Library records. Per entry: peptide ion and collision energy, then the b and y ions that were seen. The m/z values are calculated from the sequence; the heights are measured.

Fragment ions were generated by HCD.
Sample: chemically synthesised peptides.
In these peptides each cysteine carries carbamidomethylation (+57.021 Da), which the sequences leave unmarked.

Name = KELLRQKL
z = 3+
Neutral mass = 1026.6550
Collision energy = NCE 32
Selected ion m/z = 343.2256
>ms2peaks
[132.102, 330] = y1
[258.145, 60] = b2
[260.197, 90] = y2
[320.711, 80] = b5^2
[329.224, 130] = y5^2
[371.229, 70] = b3
[384.740, 210] = b6^2
[385.766, 90] = y6^2
[450.287, 100] = y7^2
[544.357, 480] = y4
[640.414, 390] = b5
[657.441, 999] = y5
[768.473, 509] = b6
[770.525, 120] = y6

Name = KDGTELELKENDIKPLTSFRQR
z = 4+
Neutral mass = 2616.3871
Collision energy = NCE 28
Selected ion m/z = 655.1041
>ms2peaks
[175.119, 171] = y1
[244.129, 97] = b2
[492.276, 49] = y12^3
[502.785, 341] = y8^2
[531.241, 73] = b5
[535.290, 97] = y13^3
[566.833, 146] = y9^2
[572.298, 122] = b10^2
[577.988, 146] = y14^3
[615.683, 341] = y15^3
[623.375, 365] = y10^2
[629.320, 49] = b11^2
[658.697, 49] = y16^3
[680.888, 171] = y11^2
[686.833, 171] = b12^2
[696.392, 146] = y17^3
[737.910, 317] = y12^2
[739.406, 122] = y18^3
[773.368, 244] = b7
[792.096, 487] = y20^3
[794.427, 73] = y6
[802.431, 536] = y13^2
[830.438, 999] = y21^3
[866.479, 146] = y14^2
[886.452, 171] = b8
[923.021, 73] = y15^2

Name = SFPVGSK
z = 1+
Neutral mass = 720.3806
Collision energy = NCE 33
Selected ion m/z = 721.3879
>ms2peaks
[147.113, 60] = y1
[234.145, 50] = y2
[235.108, 80] = b2
[291.166, 400] = y3
[332.160, 120] = b3
[390.235, 70] = y4
[431.229, 10] = b4
[487.287, 999] = y5
[488.250, 20] = b5
[575.282, 20] = b6
[634.356, 50] = y6

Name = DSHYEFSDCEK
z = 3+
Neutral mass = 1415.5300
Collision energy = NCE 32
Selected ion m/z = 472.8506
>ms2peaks
[147.113, 999] = y1
[203.066, 70] = b2
[218.597, 20] = y3^2
[276.155, 130] = y2
[316.619, 40] = b5^2
[319.626, 40] = y5^2
[340.125, 450] = b3
[390.153, 10] = b6^2
[393.160, 20] = y6^2
[433.669, 10] = b7^2
[436.186, 500] = y3
[503.188, 340] = b4
[551.213, 609] = y4
[632.231, 659] = b5
[638.245, 949] = y5
[779.299, 80] = b6
[785.313, 130] = y6
[1077.419, 10] = y8

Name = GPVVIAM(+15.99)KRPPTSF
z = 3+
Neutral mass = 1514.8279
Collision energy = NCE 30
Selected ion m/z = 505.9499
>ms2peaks
[155.081, 599] = b2
[166.086, 250] = y1
[253.118, 140] = y2
[254.150, 270] = b3
[353.218, 90] = b4
[466.302, 20] = b5
[490.255, 70] = y8^2
[525.774, 290] = y9^2
[548.271, 170] = y5
[582.316, 529] = y10^2
[631.850, 999] = y11^2
[675.882, 60] = b13^2
[681.384, 779] = y12^2
[704.373, 80] = y6
[729.911, 20] = y13^2
[832.468, 70] = y7
[968.571, 20] = b9
[979.503, 40] = y8
[1050.540, 80] = y9
[1163.624, 30] = y10

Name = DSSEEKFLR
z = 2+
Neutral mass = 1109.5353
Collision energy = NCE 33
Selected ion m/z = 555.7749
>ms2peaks
[175.119, 480] = y1
[203.066, 320] = b2
[282.187, 30] = y4^2
[288.203, 240] = y2
[290.098, 60] = b3
[346.708, 90] = y5^2
[411.229, 110] = y6^2
[419.141, 70] = b4
[435.271, 739] = y3
[454.745, 999] = y7^2
[498.261, 989] = y8^2
[548.183, 60] = b5
[563.366, 809] = y4
[692.409, 899] = y5
[821.452, 519] = y6
[823.347, 50] = b7
[908.484, 539] = y7
[936.431, 20] = b8
[995.516, 30] = y8

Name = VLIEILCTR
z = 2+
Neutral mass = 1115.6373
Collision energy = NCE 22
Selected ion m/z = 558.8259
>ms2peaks
[175.119, 30] = y1
[213.160, 999] = b2
[276.167, 60] = y2
[326.244, 270] = b3
[436.197, 340] = y3
[452.750, 779] = y7^2
[455.286, 310] = b4
[509.292, 100] = y8^2
[549.281, 589] = y4
[568.370, 230] = b5
[662.365, 490] = y5
[681.455, 90] = b6
[791.408, 789] = y6
[841.485, 20] = b7
[904.492, 869] = y7
[1017.576, 50] = y8

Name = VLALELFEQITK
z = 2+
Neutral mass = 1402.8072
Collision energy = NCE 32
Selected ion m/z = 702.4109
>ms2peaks
[147.113, 70] = y1
[213.160, 999] = b2
[248.160, 170] = y2
[284.197, 739] = b3
[361.245, 100] = y3
[397.281, 70] = b4
[489.303, 190] = y4
[526.324, 90] = b5
[618.346, 230] = y5
[639.408, 20] = b6
[765.414, 500] = y6
[878.498, 519] = y7
[1007.541, 609] = y8
[1120.625, 360] = y9
[1191.662, 669] = y10
[1304.746, 40] = y11

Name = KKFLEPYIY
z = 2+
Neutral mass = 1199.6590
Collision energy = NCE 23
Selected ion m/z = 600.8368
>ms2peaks
[182.081, 270] = y1
[257.197, 20] = b2
[295.165, 180] = y2
[372.226, 10] = b6^2
[404.266, 10] = b3
[453.758, 150] = b7^2
[510.300, 999] = b8^2
[517.350, 70] = b4
[555.281, 150] = y4
[646.392, 210] = b5
[684.324, 30] = y5
[743.445, 20] = b6
[906.508, 400] = b7
[944.476, 20] = y7
[1019.592, 310] = b8
[1072.571, 20] = y8

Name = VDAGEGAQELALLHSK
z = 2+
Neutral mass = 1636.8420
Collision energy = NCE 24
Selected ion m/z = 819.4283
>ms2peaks
[215.103, 166] = b2
[234.145, 166] = y2
[286.140, 83] = b3
[343.161, 83] = b4
[371.204, 416] = y3
[472.204, 166] = b5
[484.288, 333] = y4
[597.372, 250] = y5
[600.262, 166] = b7
[648.351, 83] = y12^2
[668.409, 333] = y6
[676.862, 333] = y13^2
[712.381, 999] = y14^2
[769.894, 250] = y15^2
[781.493, 250] = y7
[857.364, 83] = b9
[910.536, 250] = y8
[1038.594, 333] = y9
[1041.485, 166] = b11
[1109.631, 166] = y10
[1154.569, 83] = b12
[1166.653, 666] = y11
[1267.653, 83] = b13
[1352.717, 166] = y13
[1404.712, 83] = b14